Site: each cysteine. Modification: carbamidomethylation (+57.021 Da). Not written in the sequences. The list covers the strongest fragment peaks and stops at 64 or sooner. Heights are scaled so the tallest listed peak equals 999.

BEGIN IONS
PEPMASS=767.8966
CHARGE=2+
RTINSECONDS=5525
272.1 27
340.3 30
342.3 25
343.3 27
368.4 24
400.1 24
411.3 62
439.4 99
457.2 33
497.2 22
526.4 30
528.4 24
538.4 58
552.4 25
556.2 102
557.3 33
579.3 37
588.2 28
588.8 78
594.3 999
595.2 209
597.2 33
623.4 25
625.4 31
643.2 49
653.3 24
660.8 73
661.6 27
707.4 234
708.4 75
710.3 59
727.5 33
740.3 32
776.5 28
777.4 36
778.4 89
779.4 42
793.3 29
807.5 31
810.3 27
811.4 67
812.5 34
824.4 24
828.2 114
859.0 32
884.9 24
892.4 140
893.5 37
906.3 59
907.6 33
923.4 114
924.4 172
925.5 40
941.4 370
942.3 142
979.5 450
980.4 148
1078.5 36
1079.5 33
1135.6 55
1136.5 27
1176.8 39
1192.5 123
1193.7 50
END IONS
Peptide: DVGAGGVSNALPELVH, firm, 99%
Modifications: none
Formula: C66H107N19O23
Mass error: -0.0 ppm
Intensity explained: 78%
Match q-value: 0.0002
Source protein: Phosphoribosylformylglycinamidine synthase (ade3, O14228)
Protein's organism: Schizosaccharomyces pombe
Measured neutral mass: 1533.779 Da
Residues whose order the peaks leave open: E13-H16
Labelled peaks:
- y4+, 497.2
- y5+, 594.3
- y6+, 707.4
- y7+, 778.4
- y8+, 892.4
- y9+, 979.5
- y10+, 1078.5
- y11+, 1135.6
- y12+, 1192.5
- y14++, 660.8
- y15++, 710.3
- b3+, 272.1
- b5+, 400.1
- b6+, 457.2
- b7+, 556.2
- b8+, 643.2
- b10+, 828.2
- b11+, 941.4
- b9-NH3+, 740.3
- b10-H2O+, 810.3
- b11-H2O+, 923.4
- b11-NH3+, 924.4
- b7+ isotope, 557.3
- y5+ isotope, 595.2
- y6+ isotope, 708.4
- y7+ isotope, 779.4
- y8+ isotope, 893.5
- b11-NH3+ isotope, 925.5
- b11+ isotope, 942.3
- y9+ isotope, 980.4
- y11+ isotope, 1136.5
- y12+ isotope, 1193.7

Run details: The sample was prepared from Schizosaccharomyces pombe OY26. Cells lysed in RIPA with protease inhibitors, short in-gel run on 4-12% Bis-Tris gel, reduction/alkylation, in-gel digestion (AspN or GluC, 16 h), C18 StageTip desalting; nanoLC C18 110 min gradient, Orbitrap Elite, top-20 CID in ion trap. Enzyme used for proteolysis: Asp-N. Acquired on LTQ Orbitrap Elite with CID. Low-resolution MS/MS; allow 0.5 m/z on fragment masses.